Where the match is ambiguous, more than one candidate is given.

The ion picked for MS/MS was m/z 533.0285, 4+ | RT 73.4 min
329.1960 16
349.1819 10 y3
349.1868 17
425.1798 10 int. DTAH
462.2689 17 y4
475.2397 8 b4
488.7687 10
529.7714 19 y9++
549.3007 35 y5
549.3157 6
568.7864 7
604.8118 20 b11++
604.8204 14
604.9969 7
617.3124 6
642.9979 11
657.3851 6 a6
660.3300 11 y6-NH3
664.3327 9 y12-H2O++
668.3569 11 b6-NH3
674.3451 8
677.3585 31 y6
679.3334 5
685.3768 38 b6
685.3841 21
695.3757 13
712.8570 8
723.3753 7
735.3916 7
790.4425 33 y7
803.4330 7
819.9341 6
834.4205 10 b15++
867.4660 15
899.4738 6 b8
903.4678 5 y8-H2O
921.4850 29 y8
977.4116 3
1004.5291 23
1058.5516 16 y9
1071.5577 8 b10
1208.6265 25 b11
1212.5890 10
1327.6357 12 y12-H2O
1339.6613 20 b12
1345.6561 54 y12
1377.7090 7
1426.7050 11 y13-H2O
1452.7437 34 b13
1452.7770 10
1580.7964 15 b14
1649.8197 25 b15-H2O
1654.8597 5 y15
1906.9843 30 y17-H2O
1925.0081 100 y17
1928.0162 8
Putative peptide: GFNRPLVDTAHMLQSISSR
Posterior probability: 0.99
Mass error: +0.1 ppm; Backbone bonds with an ion: 12 of 18; Source protein: Phage protein (A0A6M4B773); Position in protein: 173-191; Neutral mass: 2128.085 Da; Residues the ladder does not order: G1-F2, N3-R4, P5-L6, T9-A10, S17-R19

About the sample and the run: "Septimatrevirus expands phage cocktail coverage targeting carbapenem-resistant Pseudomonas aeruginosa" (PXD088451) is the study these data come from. The proteins were cleaved with trypsin. Analysis was carried out on timsTOF HT.